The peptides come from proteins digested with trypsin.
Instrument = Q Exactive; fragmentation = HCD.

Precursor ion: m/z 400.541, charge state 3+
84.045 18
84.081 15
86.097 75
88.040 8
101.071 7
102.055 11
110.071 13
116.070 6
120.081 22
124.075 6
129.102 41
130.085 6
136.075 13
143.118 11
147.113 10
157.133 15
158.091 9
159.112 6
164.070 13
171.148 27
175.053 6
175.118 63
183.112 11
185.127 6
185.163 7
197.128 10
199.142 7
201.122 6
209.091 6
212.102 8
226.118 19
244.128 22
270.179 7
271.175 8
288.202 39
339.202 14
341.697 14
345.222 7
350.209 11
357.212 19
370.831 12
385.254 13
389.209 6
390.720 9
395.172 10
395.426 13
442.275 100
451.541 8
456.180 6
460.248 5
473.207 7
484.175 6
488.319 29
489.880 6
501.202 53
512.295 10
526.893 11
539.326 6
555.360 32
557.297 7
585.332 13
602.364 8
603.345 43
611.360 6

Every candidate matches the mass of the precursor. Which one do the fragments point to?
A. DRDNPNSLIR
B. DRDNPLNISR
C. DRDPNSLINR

It's A: DRDNPNSLIR. The b and y ion matches total 6 for A, 4 for B and 2 for C.

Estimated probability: 0.99
Peak labels: 175.12 (y1); 288.20 (y2); 488.32 (y4); 602.36 (y5); 350.21 (y6++); 501.20 (b4); 158.09 (y1-NH3); 271.18 (y2-NH3); 585.33 (y5-NH3); 341.70 (y6-NH3++); 484.18 (b4-NH3); 88.04 (a1); 473.21 (a4); 86.10 (imm. L/I)